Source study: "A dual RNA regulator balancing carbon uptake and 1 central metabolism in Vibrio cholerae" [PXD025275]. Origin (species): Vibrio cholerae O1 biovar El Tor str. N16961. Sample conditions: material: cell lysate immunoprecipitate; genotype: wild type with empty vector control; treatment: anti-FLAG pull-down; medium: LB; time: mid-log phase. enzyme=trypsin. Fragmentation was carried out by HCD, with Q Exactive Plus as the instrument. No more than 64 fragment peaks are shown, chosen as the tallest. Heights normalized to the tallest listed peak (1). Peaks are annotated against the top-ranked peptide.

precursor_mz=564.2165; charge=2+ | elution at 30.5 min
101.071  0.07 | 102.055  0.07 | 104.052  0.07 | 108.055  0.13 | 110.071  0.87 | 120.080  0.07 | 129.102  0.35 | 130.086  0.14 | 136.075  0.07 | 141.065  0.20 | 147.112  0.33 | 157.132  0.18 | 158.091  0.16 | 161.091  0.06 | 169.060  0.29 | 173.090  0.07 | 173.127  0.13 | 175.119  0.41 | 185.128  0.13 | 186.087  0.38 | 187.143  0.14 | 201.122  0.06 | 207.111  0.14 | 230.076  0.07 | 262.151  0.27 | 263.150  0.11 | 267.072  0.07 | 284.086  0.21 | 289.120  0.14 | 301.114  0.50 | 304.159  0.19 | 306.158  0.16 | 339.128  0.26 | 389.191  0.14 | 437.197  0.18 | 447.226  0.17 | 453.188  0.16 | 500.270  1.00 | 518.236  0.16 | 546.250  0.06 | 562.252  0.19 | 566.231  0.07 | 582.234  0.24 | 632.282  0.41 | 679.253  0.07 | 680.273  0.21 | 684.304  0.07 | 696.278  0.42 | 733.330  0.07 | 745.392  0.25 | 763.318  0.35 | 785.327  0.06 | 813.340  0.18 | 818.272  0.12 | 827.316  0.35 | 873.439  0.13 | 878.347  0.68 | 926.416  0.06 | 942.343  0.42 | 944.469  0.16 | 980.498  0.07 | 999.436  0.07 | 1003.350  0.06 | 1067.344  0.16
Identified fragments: {"y1": 175.119, "y2": 306.158, "y3": 453.188, "y4": 582.234, "y5": 696.278, "y6": 827.316, "y7": 942.343, "b2": 186.087, "b3": 301.114, "y4-64": 518.236, "y5-64": 632.282, "y5-17": 679.253, "y6-64": 763.318, "y7-64": 878.347, "b2-17": 169.060, "b3-17": 284.086, "a2": 158.091, "immonium E": 102.055, "immonium M": 104.052}
Match: ANDMNEM[Oxidation]MR
Confidence: very likely
Other contenders: ANDMNEMM[Oxidation]R - long shot
Same sequence; the site is what is uncertain.
Elemental formula: C41H70N14O17S3 | Calculated monoisotopic mass: 1126.4206 Da | Share of listed intensity explained: 42% | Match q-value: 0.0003 | Observed mass: 1126.418 Da